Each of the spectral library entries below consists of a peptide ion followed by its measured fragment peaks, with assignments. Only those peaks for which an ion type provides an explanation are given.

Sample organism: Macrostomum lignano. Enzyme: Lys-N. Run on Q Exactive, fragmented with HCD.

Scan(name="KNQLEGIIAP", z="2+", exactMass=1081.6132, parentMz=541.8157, peaks=[(101.0715, 0.02, "imm Q"), (102.0555, 0.02, "imm E"), (116.0711, 1.00, "y1"), (157.1340, 0.01, "internal-IA-CO"), (185.1287, 0.02, "internal-IA"), (187.0719, 0.01, "internal-EG"), (187.1080, 0.36, "y2"), (226.1189, 0.02, "b2-NH3"), (242.1501, 0.02, "internal-QL"), (243.1092, 0.03, "internal-NQ"), (243.1461, 0.02, "b2"), (284.1975, 0.02, "internal-GII"), (300.1552, 0.02, "internal-LEG"), (335.6798, 0.01, "b6++"), (354.1783, 0.02, "b3-NH3"), (356.1931, 0.02, "internal-NQL"), (371.2059, 0.02, "b3"), (413.2389, 0.02, "internal-LEGI"), (467.2606, 0.02, "b4-NH3"), (484.2879, 0.03, "b4"), (613.3306, 0.04, "b5"), (652.3403, 0.02, "b6-H2O"), (653.3271, 0.01, "b6-NH3"), (670.3529, 0.15, "b6"), (755.4421, 0.05, "a7"), (765.4266, 0.03, "b7-H2O"), (766.4113, 0.05, "b7-NH3"), (783.4373, 0.29, "b7"), (868.5258, 0.02, "a8"), (879.4984, 0.02, "b8-NH3"), (896.5215, 0.09, "b8"), (967.5587, 0.02, "b9")])
Chance of being right: 0.99